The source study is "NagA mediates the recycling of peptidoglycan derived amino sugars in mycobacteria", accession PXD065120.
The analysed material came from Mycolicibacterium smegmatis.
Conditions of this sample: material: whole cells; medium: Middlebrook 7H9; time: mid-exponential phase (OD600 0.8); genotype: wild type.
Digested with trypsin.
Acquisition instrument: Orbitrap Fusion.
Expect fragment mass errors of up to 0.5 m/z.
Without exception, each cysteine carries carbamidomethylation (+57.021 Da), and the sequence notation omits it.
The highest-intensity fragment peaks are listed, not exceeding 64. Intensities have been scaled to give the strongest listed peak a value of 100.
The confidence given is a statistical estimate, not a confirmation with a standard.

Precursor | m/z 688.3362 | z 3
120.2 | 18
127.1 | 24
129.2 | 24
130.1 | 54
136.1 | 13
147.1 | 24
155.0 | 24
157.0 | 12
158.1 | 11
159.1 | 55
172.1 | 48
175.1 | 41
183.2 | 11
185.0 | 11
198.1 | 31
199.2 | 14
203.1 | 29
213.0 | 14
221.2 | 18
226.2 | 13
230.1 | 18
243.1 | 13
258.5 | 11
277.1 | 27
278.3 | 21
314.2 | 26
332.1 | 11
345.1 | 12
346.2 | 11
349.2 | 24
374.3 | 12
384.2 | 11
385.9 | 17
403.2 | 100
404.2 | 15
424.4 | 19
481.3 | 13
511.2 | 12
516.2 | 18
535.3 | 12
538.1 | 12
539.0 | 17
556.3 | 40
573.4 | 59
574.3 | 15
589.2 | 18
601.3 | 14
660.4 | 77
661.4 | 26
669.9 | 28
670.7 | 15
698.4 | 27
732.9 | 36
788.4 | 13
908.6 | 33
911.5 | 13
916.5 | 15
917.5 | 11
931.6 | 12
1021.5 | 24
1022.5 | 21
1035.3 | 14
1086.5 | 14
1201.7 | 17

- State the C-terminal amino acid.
  Arginine, i.e. R.

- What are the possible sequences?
  TTFEFVHDGLGAQSGIGGGGR
P(correct): 0.99

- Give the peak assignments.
  120.2,immonium F
175.1,y1
203.1,b2
332.1,b3-H2O
346.2,y4
403.2,y5
404.2,y5 iso1
516.2,y6
556.3,y7-NH3
573.4,y7
601.3,y14++
660.4,y8
661.4,y8 iso1
669.9,y15++
788.4,y9
916.5,y11 or b19++
1086.5,y13
1201.7,y14

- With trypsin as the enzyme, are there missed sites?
  No, none.

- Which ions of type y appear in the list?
  y1, y4, y5, y6, y7, y8, y9, y13, y14 and y15.